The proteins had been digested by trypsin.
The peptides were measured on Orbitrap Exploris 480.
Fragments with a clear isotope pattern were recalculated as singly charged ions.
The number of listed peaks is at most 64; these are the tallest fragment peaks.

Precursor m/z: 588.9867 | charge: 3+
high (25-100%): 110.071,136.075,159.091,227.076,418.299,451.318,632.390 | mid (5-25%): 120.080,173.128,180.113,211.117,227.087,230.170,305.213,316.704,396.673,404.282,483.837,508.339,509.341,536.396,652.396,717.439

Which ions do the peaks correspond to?
451.318: y1+
508.339: y2+
418.299: b1+
632.390: b3+
136.075: imm Y
159.091: imm W
305.213: cleaved tag

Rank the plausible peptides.
[TMTpro]-IVDWYM[Oxidation]EGK[TMTpro] (fairly high, 95%)

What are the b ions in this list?
b1 and b3.

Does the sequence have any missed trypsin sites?
None.

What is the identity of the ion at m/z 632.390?
m/z 632.390 = b3+; the first 3 residues (IVD), charge 1+.